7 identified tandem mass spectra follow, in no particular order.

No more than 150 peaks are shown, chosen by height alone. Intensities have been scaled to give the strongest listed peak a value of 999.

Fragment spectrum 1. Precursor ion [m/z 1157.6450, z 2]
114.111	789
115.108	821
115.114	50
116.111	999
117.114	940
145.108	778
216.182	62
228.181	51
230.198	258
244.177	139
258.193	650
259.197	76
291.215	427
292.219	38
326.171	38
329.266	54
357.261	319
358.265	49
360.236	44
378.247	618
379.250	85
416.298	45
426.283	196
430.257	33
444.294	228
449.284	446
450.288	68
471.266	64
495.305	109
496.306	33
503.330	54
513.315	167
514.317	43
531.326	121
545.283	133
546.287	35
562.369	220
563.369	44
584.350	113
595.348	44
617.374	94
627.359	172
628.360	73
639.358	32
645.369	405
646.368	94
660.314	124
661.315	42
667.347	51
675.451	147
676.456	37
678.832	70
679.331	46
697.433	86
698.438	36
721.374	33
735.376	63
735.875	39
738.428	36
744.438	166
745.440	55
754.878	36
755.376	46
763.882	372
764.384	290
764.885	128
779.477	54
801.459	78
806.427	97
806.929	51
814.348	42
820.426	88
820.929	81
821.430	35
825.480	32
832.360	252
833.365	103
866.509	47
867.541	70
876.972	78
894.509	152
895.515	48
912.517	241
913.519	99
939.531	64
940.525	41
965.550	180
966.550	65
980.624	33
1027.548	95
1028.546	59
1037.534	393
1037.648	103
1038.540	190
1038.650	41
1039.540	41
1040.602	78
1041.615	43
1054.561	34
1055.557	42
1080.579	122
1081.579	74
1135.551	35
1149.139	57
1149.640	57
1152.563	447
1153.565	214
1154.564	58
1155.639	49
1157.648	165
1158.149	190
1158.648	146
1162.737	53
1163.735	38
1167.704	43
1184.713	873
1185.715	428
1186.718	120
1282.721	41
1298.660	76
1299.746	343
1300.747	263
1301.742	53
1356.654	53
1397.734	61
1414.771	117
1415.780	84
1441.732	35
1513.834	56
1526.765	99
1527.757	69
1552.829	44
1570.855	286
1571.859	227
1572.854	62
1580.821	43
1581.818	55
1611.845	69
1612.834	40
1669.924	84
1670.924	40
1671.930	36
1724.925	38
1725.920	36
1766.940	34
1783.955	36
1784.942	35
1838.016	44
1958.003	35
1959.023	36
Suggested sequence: [iTRAQ4plex]-IVSSNVGVDDFGLGILLASK[iTRAQ4plex] plus a sodium ion in place of a proton (+21.982 Da), site not determined (0.90)
Fragment matches: 291.215: y1, 378.247: y2, 449.284: y3, 562.369: y4, 675.451: y5, 1162.737: y10, 1299.746: y11, 1414.771: y12, 1513.834: y13, 1570.855: y14, 1669.924: y15, 1783.955: y16, 258.193: b1, 357.261: b2, 444.294: b3, 531.326: b4, 645.369: b5, 744.438: b6, 801.459: b7, 1152.563: b10, 1356.654: b12, 1526.765: b14, 360.236: y2-H2O, 1282.721: y11-NH3, 1397.734: y12-NH3, 1766.940: y16-NH3, 426.283: b3-H2O, 513.315: b4-H2O, 627.359: b5-H2O, 230.198: a1, 329.266: a2, 416.298: a3, 503.330: a4, 617.374: a5, 1149.139: parent-NH3++, 1157.648: parent++, 145.108: cleaved tag, 114.111: reporter, 115.108: reporter, 115.114: reporter, 116.111: reporter, 117.114: reporter, 259.197: b1 13C, 292.219: y1 13C, 358.265: b2 13C, 379.250: y2 13C, 450.288: y3 13C, 514.317: b4-H2O 13C, 563.369: y4 13C, 628.360: b5-H2O 13C, 646.368: b5 13C, 676.456: y5 13C, 745.440: b6 13C, 1149.640: parent-NH3++ 13C, 1153.565: b10 13C, 1154.564: b10 13C2, 1158.149: parent++ 13C, 1158.648: parent++ 13C2, 1163.735: y10 13C, 1300.747: y11 13C, 1301.742: y11 13C2, 1415.780: y12 13C, 1527.757: b14 13C, 1571.859: y14 13C, 1572.854: y14 13C2, 1670.924: y15 13C, 1671.930: y15 13C2

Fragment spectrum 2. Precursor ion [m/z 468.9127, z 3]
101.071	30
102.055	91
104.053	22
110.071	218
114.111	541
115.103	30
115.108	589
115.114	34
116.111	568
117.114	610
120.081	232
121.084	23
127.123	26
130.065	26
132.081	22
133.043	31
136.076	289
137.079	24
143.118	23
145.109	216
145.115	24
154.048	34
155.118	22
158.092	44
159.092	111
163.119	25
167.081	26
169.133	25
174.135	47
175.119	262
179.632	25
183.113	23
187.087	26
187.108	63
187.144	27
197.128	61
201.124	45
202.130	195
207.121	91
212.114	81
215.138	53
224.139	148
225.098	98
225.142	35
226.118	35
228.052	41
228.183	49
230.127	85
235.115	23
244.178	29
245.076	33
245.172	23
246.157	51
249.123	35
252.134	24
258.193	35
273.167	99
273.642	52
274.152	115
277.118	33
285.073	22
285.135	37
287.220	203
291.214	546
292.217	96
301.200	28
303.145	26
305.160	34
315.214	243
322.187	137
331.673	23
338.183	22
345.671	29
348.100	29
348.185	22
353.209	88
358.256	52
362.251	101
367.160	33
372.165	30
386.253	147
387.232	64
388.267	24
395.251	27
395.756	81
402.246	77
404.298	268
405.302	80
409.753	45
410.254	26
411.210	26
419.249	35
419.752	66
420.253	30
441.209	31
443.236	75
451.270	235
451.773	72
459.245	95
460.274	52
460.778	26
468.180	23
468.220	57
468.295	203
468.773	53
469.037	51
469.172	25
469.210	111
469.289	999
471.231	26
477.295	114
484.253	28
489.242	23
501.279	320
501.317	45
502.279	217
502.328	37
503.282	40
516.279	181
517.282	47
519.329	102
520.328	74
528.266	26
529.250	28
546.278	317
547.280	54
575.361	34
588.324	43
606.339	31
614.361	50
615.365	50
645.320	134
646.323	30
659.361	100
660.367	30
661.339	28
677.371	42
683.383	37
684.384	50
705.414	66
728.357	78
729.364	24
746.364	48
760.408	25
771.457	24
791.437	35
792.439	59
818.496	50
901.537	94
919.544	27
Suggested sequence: [iTRAQ4plex]-Q[Deamidated]IEETLSHFR (0.95)
Backbone bonds with an ion: 9 of 9
Residues the ladder does not order: none
Fragment matches: 175.119: y1, 322.187: y2, 459.245: y3, 230.127: y3++, 546.278: y4, 273.642: y4++, 659.361: y5, 760.408: y6, 274.152: b1, 387.232: b2, 516.279: b3, 645.320: b4, 746.364: b5, 158.092: y1-NH3, 305.160: y2-NH3, 528.266: y4-H2O, 529.250: y4-NH3, 728.357: b5-H2O, 246.157: a1, 338.183: internal-LSH, 372.165: internal-SHF, 102.055: immonium E, 110.071: immonium H, 120.081: immonium F, 145.109: cleaved tag, 114.111: reporter, 115.103: reporter, 115.108: reporter, 115.114: reporter, 116.111: reporter, 117.114: reporter, 121.084: immonium F 13C, 517.282: b3 13C, 547.280: y4 13C, 646.323: b4 13C, 660.367: y5 13C, 729.364: b5-H2O 13C

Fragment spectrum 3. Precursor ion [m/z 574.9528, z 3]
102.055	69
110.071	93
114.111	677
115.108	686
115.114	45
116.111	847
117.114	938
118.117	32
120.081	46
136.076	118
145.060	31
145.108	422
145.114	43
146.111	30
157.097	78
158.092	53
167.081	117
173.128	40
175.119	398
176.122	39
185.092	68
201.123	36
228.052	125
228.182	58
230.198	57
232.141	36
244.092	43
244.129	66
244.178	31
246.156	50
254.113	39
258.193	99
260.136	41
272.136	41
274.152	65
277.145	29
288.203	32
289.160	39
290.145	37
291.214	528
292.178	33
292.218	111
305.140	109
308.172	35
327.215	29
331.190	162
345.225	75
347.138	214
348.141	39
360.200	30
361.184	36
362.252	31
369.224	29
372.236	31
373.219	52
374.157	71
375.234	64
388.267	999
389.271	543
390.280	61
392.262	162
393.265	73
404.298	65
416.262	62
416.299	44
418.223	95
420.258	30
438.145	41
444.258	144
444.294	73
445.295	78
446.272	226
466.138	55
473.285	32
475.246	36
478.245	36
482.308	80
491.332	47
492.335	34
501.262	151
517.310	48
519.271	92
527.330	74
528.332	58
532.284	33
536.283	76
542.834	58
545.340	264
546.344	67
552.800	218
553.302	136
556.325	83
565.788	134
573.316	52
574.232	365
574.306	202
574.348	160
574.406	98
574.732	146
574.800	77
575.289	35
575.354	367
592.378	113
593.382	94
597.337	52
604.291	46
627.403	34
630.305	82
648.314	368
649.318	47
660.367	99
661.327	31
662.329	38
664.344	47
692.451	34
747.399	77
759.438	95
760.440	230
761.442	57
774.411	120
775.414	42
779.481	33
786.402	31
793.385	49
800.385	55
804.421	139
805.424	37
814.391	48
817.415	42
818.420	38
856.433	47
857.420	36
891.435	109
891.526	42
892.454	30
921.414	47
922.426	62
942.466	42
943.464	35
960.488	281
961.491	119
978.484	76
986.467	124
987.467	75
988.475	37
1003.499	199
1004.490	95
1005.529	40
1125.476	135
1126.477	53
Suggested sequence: [iTRAQ4plex]-C[Carbamidomethyl]LTEPSSGSDVASIR (0.99)
Backbone bonds with an ion: 13 of 14
Residues the ladder does not order: none
Fragment matches: 175.119: y1, 288.203: y2, 375.234: y3, 446.272: y4, 545.340: y5, 660.367: y6, 747.399: y7, 804.421: y8, 978.484: y10, 305.140: b1, 418.223: b2, 519.271: b3, 648.314: b4, 158.092: y1-NH3, 527.330: y5-H2O, 501.262: b3-H2O, 630.305: b4-H2O, 814.391: b6-H2O, 277.145: a1, 102.055: immonium E, 145.108: cleaved tag, 114.111: reporter, 115.108: reporter, 115.114: reporter, 116.111: reporter, 117.114: reporter, 118.117: reporter 13C, 146.111: cleaved tag 13C, 176.122: y1 13C, 546.344: y5 13C, 649.318: b4 13C, 805.424: y8 13C

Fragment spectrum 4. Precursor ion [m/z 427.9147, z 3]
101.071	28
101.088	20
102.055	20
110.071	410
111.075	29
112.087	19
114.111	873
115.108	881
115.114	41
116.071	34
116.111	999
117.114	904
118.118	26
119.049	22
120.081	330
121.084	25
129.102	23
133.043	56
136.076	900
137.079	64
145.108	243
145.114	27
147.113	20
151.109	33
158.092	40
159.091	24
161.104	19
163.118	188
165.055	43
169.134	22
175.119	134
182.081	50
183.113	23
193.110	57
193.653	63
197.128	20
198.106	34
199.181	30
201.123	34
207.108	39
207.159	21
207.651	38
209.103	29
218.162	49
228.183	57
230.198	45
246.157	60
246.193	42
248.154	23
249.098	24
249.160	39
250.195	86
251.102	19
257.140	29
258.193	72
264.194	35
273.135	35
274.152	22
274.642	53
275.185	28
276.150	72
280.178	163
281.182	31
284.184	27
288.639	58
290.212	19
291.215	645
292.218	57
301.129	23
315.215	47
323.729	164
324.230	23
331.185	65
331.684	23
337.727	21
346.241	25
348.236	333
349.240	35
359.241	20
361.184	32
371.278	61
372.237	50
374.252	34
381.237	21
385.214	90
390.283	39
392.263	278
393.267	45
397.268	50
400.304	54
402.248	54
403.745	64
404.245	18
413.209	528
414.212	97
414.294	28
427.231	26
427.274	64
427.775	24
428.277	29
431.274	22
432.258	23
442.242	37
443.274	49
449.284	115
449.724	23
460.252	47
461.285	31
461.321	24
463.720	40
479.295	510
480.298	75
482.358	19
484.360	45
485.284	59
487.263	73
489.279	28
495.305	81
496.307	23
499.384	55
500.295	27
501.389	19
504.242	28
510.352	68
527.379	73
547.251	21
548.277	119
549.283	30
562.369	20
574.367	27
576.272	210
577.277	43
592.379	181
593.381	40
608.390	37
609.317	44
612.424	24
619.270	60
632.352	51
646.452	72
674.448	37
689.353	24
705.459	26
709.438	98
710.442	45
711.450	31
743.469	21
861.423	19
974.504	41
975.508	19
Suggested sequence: [iTRAQ4plex]-MHYLLSTK[iTRAQ4plex] picked at isotope +1 (0.99)
Backbone bonds with an ion: 7 of 7
Residues the ladder does not order: none
Fragment matches: 291.215: y1, 392.263: y2, 479.295: y3, 592.379: y4, 705.459: y5, 276.150: b1, 413.209: b2, 207.108: b2++, 576.272: b3, 288.639: b3++, 689.353: b4, 374.252: y2-H2O, 461.285: y3-H2O, 574.367: y4-H2O, 248.154: a1, 385.214: a2, 548.277: a3, 183.113: internal-LS-H2O, 201.123: internal-LS, 273.135: internal-HY-CO, 301.129: internal-HY, 414.212: internal-HYL, 110.071: immonium H, 136.076: immonium Y, 145.108: cleaved tag, 114.111: reporter, 115.108: reporter, 115.114: reporter, 116.111: reporter, 117.114: reporter, 111.075: immonium H 13C, 118.118: reporter 13C, 137.079: immonium Y 13C, 292.218: y1 13C, 393.267: y2 13C, 480.298: y3 13C, 549.283: a3 13C, 577.277: b3 13C, 593.381: y4 13C

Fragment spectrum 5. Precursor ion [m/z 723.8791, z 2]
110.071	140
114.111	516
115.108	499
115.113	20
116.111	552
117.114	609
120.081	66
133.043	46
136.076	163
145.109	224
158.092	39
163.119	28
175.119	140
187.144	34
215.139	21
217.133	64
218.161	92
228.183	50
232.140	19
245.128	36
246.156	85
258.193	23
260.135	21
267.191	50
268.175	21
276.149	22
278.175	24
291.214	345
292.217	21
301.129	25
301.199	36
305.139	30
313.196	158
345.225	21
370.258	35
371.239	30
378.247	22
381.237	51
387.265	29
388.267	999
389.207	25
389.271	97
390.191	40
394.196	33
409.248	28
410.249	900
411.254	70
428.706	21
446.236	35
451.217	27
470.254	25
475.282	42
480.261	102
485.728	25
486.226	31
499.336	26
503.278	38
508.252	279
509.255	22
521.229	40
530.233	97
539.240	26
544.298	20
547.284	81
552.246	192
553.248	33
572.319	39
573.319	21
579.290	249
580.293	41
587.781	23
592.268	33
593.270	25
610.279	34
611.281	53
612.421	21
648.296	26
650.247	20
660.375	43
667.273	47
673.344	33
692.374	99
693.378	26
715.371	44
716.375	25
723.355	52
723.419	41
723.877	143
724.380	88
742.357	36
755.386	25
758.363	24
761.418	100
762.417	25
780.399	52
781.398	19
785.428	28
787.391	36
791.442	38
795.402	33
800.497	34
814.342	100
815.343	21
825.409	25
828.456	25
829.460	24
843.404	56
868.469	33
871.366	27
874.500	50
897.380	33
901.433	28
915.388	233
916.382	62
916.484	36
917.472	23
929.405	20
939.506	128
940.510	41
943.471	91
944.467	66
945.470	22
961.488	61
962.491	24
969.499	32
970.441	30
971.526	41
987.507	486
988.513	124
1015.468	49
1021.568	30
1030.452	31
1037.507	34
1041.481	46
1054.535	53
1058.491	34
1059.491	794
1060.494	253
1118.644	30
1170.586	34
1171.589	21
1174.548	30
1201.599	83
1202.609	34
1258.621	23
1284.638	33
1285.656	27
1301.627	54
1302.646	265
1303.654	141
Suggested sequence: [iTRAQ4plex]-TFDAIVMDPK[iTRAQ4plex], carrying a sodium ion in place of a proton (+21.982 Da) at an undetermined site (0.90)
Fragment matches: 291.214: y1, 388.267: y2, 755.386: y5, 868.469: y6, 939.506: y7, 470.254: y7++, 1054.535: y8, 1201.599: y9, 246.156: b1, 508.252: b3, 579.290: b4, 692.374: b5, 791.442: b6, 1059.491: b8, 370.258: y2-H2O, 371.239: y2-NH3, 1037.507: y8-NH3, 1041.481: b8-H2O, 218.161: a1, 480.261: a3, 715.371: parent-NH3++, 723.877: parent++, 120.081: immonium F, 145.109: cleaved tag, 114.111: reporter, 115.108: reporter, 115.113: reporter, 116.111: reporter, 117.114: reporter, 292.217: y1 13C, 389.271: y2 13C, 509.255: b3 13C, 580.293: b4 13C, 693.378: b5 13C, 724.380: parent++ 13C, 940.510: y7 13C, 1060.494: b8 13C, 1202.609: y9 13C

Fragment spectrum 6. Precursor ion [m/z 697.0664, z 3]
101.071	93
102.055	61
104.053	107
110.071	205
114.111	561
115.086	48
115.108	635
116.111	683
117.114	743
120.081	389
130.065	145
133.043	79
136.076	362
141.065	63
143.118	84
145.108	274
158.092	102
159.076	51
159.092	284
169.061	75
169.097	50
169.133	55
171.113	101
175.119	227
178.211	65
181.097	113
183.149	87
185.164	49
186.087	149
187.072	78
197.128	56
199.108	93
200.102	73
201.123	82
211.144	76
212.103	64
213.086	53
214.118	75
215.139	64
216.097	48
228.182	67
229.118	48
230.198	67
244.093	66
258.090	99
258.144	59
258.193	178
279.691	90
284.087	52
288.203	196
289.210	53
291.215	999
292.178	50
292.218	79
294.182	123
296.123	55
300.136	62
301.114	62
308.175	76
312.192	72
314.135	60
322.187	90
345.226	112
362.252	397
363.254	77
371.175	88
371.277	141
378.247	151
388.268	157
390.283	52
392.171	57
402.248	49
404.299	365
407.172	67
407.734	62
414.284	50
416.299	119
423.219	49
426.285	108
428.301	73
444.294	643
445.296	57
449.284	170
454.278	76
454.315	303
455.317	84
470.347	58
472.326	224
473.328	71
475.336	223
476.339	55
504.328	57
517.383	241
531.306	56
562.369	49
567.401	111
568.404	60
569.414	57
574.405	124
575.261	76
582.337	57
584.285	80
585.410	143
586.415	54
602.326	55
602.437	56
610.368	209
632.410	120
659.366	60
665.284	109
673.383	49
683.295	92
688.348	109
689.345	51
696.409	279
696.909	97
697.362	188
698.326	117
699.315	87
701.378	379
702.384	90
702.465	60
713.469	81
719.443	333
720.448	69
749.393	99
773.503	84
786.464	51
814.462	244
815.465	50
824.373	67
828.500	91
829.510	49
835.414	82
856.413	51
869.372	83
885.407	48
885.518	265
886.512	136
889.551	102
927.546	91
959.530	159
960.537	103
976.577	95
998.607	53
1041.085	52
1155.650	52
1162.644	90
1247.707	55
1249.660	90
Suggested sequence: [iTRAQ4plex]-LSVPC[Carbamidomethyl]ILGESGISDIIK[iTRAQ4plex] (0.99)
Backbone bonds with an ion: 13 of 16
Residues the ladder does not order: P4-C5, G8-E9, G11-I12
Fragment matches: 291.215: y1, 404.299: y2, 517.383: y3, 632.410: y4, 719.443: y5, 889.551: y7, 976.577: y8, 1162.644: y10, 258.193: b1, 345.226: b2, 444.294: b3, 701.378: b5, 814.462: b6, 927.546: b7, 426.285: b3-H2O, 230.198: a1, 416.299: a3, 673.383: a5, 786.464: a6, 258.144: internal-SGI, 371.175: internal-PC[Carbamidomethyl]I, 102.055: immonium E, 133.043: immonium C(cam), 145.108: cleaved tag, 114.111: reporter, 115.108: reporter, 116.111: reporter, 117.114: reporter, 292.218: y1 13C, 445.296: b3 13C, 702.384: b5 13C, 720.448: y5 13C, 815.465: b6 13C

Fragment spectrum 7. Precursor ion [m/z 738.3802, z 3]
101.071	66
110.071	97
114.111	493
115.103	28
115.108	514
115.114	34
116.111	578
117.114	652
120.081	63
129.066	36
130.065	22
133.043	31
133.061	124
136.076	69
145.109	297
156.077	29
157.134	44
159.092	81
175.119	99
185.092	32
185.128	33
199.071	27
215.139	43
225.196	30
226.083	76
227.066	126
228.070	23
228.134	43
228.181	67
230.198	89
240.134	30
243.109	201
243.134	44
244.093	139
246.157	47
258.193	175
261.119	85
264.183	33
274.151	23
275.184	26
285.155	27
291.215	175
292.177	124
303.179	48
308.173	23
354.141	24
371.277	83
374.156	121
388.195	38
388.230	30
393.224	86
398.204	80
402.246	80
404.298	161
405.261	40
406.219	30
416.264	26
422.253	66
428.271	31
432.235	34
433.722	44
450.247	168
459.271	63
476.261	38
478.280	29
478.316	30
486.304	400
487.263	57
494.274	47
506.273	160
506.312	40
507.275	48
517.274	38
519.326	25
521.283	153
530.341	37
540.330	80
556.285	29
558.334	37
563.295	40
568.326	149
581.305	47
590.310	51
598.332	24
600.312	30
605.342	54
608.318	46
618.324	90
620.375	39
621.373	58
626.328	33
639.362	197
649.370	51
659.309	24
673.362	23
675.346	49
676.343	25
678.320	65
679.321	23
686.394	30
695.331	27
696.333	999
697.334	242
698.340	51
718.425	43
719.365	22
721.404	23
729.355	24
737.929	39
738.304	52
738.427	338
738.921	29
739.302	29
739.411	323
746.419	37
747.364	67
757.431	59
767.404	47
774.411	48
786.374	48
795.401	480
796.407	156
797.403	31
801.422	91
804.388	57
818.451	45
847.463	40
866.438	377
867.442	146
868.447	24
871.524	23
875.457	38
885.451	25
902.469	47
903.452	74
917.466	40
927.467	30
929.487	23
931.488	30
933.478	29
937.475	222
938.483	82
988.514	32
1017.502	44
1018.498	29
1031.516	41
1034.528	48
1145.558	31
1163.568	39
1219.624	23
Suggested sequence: [iTRAQ4plex]-FTTSDVAAIETDK[iTRAQ4plex]EGVQN (0.99)
Backbone bonds with an ion: 15 of 17
Residues the ladder does not order: K13-G15
Fragment matches: 133.061: y1, 261.119: y2, 818.451: y6, 933.478: y7, 1034.528: y8, 1163.568: y9, 292.177: b1, 393.224: b2, 494.274: b3, 581.305: b4, 696.333: b5, 795.401: b6, 866.438: b7, 937.475: b8, 927.467: b15++, 243.109: y2-H2O, 244.093: y2-NH3, 801.422: y6-NH3, 1017.502: y8-NH3, 1145.558: y9-H2O, 476.261: b3-H2O, 563.295: b4-H2O, 678.320: b5-H2O, 264.183: a1, 767.404: a6, 285.155: internal-GVQ, 459.271: internal-K[iTRAQ4plex]EG, 517.274: internal-DK[iTRAQ4plex]E, 558.334: internal-K[iTRAQ4plex]EGV, 618.324: internal-ETDK[iTRAQ4plex], 101.071: immonium Q, 120.081: immonium F, 145.109: cleaved tag, 114.111: reporter, 115.103: reporter, 115.108: reporter, 115.114: reporter, 116.111: reporter, 117.114: reporter, 679.321: b5-H2O 13C, 697.334: b5 13C, 698.340: b5 13C2, 796.407: b6 13C, 797.403: b6 13C2, 867.442: b7 13C, 868.447: b7 13C2, 938.483: b8 13C, 1018.498: y8-NH3 13C

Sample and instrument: The analysed material came from Mus musculus. The sample: material: sperm; itraq mix: Cmtm4 knockout and wild type. The proteins were cleaved with trypsin. For these measurements the instrument was Q Exactive.